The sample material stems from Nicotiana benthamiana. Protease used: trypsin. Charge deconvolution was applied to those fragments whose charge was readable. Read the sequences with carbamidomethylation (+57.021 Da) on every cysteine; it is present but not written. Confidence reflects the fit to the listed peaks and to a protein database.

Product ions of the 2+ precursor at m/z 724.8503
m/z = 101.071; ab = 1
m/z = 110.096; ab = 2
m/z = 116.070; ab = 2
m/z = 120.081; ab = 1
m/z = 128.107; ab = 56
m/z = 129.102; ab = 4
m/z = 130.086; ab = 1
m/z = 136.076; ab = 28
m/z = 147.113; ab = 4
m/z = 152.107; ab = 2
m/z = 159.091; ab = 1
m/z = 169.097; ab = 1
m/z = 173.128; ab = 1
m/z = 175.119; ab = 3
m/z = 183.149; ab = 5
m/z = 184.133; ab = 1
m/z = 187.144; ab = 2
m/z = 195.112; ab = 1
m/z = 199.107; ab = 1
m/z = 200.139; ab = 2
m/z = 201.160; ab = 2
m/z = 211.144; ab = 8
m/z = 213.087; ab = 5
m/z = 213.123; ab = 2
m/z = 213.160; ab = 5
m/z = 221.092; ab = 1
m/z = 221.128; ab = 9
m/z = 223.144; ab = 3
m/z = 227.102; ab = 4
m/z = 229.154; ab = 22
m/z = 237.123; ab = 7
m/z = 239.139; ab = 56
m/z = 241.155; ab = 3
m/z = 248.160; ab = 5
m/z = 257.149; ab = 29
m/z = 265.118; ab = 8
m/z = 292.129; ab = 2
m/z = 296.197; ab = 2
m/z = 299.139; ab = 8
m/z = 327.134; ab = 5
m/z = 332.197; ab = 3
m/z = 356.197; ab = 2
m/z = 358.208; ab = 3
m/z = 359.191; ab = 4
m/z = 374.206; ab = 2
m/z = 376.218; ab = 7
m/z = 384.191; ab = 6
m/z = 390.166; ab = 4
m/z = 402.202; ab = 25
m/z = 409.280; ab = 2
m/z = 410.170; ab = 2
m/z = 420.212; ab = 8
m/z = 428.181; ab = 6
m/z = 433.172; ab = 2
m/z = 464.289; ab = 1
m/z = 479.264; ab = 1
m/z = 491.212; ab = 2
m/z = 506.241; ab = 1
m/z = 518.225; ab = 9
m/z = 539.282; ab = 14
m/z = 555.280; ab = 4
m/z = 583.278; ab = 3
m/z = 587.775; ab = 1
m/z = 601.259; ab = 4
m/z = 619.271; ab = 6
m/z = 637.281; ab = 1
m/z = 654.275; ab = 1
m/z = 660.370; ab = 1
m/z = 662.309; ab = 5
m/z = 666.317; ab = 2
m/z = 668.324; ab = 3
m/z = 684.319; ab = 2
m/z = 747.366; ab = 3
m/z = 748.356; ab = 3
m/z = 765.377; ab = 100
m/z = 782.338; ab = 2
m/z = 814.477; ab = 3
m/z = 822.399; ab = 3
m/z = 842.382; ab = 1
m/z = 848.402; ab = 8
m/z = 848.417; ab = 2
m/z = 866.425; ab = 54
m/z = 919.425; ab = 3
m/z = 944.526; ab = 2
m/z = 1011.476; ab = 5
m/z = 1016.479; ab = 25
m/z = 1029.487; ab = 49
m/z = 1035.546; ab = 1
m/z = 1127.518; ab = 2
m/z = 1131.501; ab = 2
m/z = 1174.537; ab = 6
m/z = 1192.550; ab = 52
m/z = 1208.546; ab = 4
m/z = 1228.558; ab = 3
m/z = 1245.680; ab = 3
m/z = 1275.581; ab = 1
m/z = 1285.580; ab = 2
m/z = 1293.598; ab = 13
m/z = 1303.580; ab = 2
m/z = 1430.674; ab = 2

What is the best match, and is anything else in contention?
(+42.01)-LTYYTPEYQTK
Certainty: 85%
Runners-up: another sequence or form [15%]

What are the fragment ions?
ion	m/z
y1	147.113
y2	248.160
y3	376.218
y4	539.282
y5	668.324
y6	765.377
y7	866.425
y8	1029.487
y9	1192.550
y10	1293.598
b2	257.149
b3	420.212
b4	583.278
b5	684.319
y1-H2O	129.102
y1-NH3	130.086
y3-H2O	358.208
y3-NH3	359.191
y6-H2O	747.366
y6-NH3	748.356
y7-H2O	848.417
y8-H2O	1011.476
y8-H2O++	506.241
y9-H2O	1174.537
y9-H2O++	587.775
y10-H2O	1275.581
b2-H2O	239.139
b3-H2O	402.202
b5-H2O	666.317
a1	128.107
a2	229.154
a4	555.280
TP internal	199.107
PE internal	227.102
TY-CO internal	237.123
TY internal	265.118
YQ internal	292.129
YY-CO internal	299.139
YY internal	327.134
PEY internal	390.166
TYY-H2O internal	410.170
TYY internal	428.181
YTPE internal	491.212
PEYQ internal	518.225
PEYQT internal	619.271
imm. Q	101.071
imm. Y	136.076

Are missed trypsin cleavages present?
No site was missed.

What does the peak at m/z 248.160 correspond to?
m/z 248.160 corresponds to y2, i.e. the last 2 residues (TK), charge 1+.